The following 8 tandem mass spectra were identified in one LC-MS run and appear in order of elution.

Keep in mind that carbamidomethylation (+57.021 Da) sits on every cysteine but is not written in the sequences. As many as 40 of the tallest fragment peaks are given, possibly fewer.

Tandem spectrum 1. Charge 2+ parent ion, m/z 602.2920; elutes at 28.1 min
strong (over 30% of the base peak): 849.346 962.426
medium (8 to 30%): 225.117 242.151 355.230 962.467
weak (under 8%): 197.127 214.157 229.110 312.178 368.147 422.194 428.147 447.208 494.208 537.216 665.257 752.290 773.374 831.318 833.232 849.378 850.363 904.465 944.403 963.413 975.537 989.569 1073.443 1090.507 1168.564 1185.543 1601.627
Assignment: LQLPSQDCSR (0.99)
Mods: only the fixed ones; Precursor error: -1.6 ppm; Share of listed intensity explained: 75%; Bond coverage: 6 of 9; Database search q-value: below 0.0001; Residues the ladder does not order: D7-R10
Marked peaks: y7 (849.346); y8 (962.426); b2 (242.151); b3 (355.230); y6 (752.290); y4 (537.216); y5 (665.257); y9-17 (1073.443); a2 (214.157); y7-18 (831.318); y6-17^2+ (368.147); y8-18 (944.403); y9 (1090.507)

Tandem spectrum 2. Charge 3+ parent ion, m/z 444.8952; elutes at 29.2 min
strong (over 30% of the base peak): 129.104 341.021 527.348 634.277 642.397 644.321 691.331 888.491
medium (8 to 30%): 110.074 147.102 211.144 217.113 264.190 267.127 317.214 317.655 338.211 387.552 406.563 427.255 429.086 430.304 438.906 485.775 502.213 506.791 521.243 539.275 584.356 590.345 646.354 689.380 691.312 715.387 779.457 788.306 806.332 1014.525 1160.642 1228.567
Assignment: DGPFHHDPILGK (0.90)
Mods: none; Precursor error: +1.2 ppm; Share of listed intensity explained: 20%; Bond coverage: 4 of 11; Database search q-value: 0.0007; Residues the ladder does not order: D1-G2, P3-D7, L10-K12
Marked peaks: y5 (527.348); y1-18 (129.104); y3 (317.214); y4 (430.304); b7 (806.332); b7-18 (788.306); imm. H (110.074); y10 (1160.642)

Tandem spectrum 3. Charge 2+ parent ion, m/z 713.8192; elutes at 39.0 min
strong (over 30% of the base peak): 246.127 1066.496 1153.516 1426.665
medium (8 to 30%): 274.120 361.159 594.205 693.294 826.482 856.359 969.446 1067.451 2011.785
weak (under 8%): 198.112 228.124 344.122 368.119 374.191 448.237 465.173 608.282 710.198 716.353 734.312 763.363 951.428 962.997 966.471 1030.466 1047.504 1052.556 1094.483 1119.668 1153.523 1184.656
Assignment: CISPLYVCDGDK (0.90)
Mods: only the fixed ones; Precursor error: -2.1 ppm; Share of listed intensity explained: 42%; Bond coverage: 5 of 11; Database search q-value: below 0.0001; Residues the ladder does not order: C1-I2, V7-K12
Marked peaks: y9 (1066.496); a2 (246.127); y6 (693.294); b2 (274.120); y8 (969.446); y7 (856.359); b3 (361.159); b6-18 (716.353); y8-18 (951.428); y10 (1153.523)

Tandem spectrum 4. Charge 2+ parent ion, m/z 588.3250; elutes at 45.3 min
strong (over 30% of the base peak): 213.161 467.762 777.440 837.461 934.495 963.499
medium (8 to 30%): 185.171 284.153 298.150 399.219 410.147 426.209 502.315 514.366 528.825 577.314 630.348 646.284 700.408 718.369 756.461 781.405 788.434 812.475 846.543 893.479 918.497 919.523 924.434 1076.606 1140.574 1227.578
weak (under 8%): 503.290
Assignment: VLADFGAEVVR (0.90)
Mods: none; Precursor error: +0.7 ppm; Share of listed intensity explained: 33%; Bond coverage: 3 of 10; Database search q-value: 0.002; Residues the ladder does not order: V1-L2, A3-D4, G6-R11
Marked peaks: y9 (963.499); b2 (213.161); y7 (777.440); y6 (630.348); b4 (399.219)

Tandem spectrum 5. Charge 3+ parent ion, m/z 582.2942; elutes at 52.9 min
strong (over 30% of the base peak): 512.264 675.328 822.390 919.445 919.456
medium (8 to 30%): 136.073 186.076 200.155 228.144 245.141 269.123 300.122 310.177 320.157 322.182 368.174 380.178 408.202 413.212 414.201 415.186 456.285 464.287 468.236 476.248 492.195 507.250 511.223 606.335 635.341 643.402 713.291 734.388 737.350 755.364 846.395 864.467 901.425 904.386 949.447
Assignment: GQNILDGGAPFYTTYK (0.90)
Mods: none; Precursor error: +8.0 ppm; Share of listed intensity explained: 37%; Bond coverage: 7 of 15; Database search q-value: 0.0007; Residues the ladder does not order: G1-I4, L5-G8, Y15-K16
Marked peaks: y7 (919.456); y6 (822.390); y5 (675.328); y4 (512.264); b8 (755.364); imm. Y (136.073); y7-18 (901.425); b8-18 (737.350); y2 (310.177); b4 (413.212)

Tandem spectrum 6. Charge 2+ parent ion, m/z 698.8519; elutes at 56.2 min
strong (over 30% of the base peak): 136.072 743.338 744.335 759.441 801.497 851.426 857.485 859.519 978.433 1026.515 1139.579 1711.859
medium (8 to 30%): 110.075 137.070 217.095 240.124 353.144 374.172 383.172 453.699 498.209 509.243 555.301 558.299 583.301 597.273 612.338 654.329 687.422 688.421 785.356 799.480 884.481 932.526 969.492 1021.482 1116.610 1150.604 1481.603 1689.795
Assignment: GAEIGLAMACYLK (0.99)
Mods: only the fixed ones; Precursor error: +0.1 ppm; Share of listed intensity explained: 11%; Bond coverage: 4 of 12; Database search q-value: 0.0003; Residues the ladder does not order: G1-I4, L6-A7, A9-K13
Marked peaks: y9 (1026.515); y5 (654.329); y8 (969.492); b7 (612.338)

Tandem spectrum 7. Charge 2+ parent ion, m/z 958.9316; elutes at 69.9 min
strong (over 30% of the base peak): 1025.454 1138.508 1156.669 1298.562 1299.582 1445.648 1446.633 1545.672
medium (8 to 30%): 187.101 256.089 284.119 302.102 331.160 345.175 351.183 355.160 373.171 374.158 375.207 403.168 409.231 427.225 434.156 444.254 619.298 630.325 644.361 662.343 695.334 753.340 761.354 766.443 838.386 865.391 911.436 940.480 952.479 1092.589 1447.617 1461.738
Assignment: VDSAVFCLCLDDFPMK (0.90)
Mods: only the fixed ones; Precursor error: -1.7 ppm; Share of listed intensity explained: 39%; Bond coverage: 6 of 15; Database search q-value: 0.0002; Residues the ladder does not order: V1-A4, C9-F13, P14-K16
Marked peaks: y10 (1298.562); y9 (1138.508); y8 (1025.454); y11 (1445.648); b4-18 (355.160); y3 (375.207); b4 (373.171); internal CLC (434.156); b6 (619.298); b3-18 (284.119); a4 (345.175)

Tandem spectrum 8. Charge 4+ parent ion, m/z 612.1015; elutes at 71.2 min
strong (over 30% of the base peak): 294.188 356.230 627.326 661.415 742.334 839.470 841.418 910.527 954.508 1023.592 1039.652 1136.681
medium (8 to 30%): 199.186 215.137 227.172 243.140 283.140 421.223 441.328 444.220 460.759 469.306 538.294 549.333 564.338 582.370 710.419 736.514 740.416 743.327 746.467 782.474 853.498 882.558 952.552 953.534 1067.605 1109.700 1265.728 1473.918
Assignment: ILELLTVTRPNAVALVDAFDFK (0.90)
Mods: none; Precursor error: +3.7 ppm; Share of listed intensity explained: 46%; Bond coverage: 8 of 21; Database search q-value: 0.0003; Residues the ladder does not order: E3-L4, L5-R9, P10-A14, A18-D20, F21-K22
Marked peaks: y6 (742.334); b9 (1039.652); y2 (294.188); y5 (627.326); y7 (841.418); y8 (954.508); y20^3+ (740.416); b14-18 (1473.918); b14^2+ (746.467); b2 (227.172); internal PNA (283.140); b20-18^2+ (1067.605); b4 (469.306); a2 (199.186)

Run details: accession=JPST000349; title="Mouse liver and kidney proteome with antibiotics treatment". The sample material stems from Mus musculus. Protease used: trypsin. Spectrometer: TripleTOF 5600.